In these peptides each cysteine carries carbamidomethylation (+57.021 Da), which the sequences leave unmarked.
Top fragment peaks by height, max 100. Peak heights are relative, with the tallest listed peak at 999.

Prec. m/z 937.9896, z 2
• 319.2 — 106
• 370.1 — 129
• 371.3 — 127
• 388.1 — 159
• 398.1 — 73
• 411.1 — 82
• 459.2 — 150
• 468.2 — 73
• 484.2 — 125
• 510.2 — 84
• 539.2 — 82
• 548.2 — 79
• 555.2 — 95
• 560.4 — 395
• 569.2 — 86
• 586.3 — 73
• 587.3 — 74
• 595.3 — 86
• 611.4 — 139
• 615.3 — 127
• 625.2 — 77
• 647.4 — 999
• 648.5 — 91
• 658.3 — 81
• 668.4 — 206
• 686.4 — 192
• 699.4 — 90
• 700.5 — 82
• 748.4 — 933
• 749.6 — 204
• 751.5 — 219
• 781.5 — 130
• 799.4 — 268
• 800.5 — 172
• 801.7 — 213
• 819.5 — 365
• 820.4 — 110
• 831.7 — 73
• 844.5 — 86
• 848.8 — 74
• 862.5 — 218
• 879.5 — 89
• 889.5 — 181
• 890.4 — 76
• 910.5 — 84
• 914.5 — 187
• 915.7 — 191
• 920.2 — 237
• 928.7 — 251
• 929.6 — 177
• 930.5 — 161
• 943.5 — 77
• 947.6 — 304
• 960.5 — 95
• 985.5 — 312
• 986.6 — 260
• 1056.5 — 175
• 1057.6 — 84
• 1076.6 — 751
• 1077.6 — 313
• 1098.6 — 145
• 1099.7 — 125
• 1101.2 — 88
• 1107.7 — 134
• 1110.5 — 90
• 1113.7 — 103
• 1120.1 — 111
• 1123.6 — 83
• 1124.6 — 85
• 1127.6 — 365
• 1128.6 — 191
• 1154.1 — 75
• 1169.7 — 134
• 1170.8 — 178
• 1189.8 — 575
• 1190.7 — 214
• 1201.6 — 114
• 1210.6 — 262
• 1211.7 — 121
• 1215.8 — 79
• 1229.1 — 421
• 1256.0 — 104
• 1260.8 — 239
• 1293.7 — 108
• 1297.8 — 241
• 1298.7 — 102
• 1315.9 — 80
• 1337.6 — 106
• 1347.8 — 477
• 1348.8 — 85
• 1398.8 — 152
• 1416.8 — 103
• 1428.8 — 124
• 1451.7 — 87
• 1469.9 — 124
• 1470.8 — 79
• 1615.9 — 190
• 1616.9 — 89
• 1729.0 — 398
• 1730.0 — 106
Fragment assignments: 459.2 [y4]; 560.4 [y5]; 587.3 [a6]; 595.3 [y11 2+]; 615.3 [b6]; 647.4 [y6]; 648.5 [y6 iso1]; 658.3 [a7]; 668.4 [b7-H2O]; 686.4 [b7]; 748.4 [y7]; 749.6 [y7 iso1]; 781.5 [b8-H2O]; 799.4 [b8]; 800.5 [b8 iso1]; 819.5 [y8]; 820.4 [y8 iso1]; 910.5 [b9-H2O]; 947.6 [y9]; 1056.5 [b10]; 1057.6 [b10 iso1]; 1076.6 [y10]; 1077.6 [y10 iso1]; 1110.5 [b11-NH3]; 1127.6 [b11]; 1128.6 [b11 iso1]; 1189.8 [y11]; 1190.7 [y11 iso1]; 1210.6 [b12-H2O]; 1260.8 [y12]; 1297.8 [b13-H2O]; 1298.7 [b13-H2O iso1]; 1315.9 [b13]; 1347.8 [y13]; 1348.8 [y13 iso1]; 1398.8 [b14-H2O]; 1416.8 [b14]; 1469.9 [b15-H2O]; 1615.9 [b16]; 1616.9 [b16 iso1]; 1729.0 [b17]; 1730.0 [b17 iso1]
Best match: VDEALSAIEQATSTAQLK (99%)
Elemental formula: C79H135N21O31 | Calculated monoisotopic mass: 1873.9633 Da | Bonds covered: 12 of 17 | Species: Cutibacterium granulosum | Neutral mass: 1873.965 Da | Order not fixed by the main ion series: V1-L5, A15-Q16

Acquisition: Species of origin: Cutibacterium granulosum DSM 20700. The digestion used trypsin. Mass spectrometer Orbitrap Fusion Lumos, fragmentation CID. Fragment masses are of low resolution, good to about 0.5 m/z.